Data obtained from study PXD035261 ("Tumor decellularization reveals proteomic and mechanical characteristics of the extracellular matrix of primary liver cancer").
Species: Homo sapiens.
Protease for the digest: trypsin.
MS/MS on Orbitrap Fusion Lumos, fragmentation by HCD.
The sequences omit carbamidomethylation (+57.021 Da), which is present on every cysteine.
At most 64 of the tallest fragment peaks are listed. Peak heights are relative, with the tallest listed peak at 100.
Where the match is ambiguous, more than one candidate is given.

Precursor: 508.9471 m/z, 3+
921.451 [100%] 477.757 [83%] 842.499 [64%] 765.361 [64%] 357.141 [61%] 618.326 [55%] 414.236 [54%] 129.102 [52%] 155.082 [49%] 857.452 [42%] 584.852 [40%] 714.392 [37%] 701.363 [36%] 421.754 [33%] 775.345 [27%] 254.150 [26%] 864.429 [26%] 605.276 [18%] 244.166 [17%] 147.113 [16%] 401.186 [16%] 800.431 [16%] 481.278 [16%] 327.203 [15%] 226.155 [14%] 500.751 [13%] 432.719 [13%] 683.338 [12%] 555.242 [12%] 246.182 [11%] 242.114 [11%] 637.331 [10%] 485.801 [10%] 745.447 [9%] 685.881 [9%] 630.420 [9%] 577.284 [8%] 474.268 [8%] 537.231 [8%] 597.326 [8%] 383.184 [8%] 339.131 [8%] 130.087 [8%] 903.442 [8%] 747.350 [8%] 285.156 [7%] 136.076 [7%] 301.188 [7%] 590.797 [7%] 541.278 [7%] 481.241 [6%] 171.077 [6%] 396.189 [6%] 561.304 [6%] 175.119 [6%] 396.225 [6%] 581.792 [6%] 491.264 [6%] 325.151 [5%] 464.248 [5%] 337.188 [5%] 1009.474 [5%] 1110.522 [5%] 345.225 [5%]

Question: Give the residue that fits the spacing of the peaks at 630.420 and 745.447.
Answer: The two peaks differ by 115.027; this matches aspartate (D), residue mass 115.027.

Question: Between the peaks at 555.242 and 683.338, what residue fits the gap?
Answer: The distance between the peaks is 128.096, which fits the residue mass of lysine (K), 128.095.

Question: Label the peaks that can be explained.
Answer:
  129.102 y1-H2O
  130.087 y1-NH3
  147.113 y1
  155.082 b2
  242.114 b3
  246.182 y2
  327.203 internal PTK
  339.131 b4-H2O
  357.141 b4
  421.754 y8^2+
  485.801 y9^2+
  537.231 b6-H2O
  555.242 b6
  581.792 b12-H2O^2+
  584.852 y11^2+
  590.797 b12^2+
  597.326 internal PDATLV
  630.420 y6
  683.338 b7
  685.881 y13^2+
  714.392 y14^2+
  745.447 y7
  842.499 y8

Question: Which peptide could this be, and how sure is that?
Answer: PGSDPTKPDATLVVK
Probability correct: 99%

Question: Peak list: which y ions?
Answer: y1, y2, y6, y7, y8, y9, y11, y13 and y14.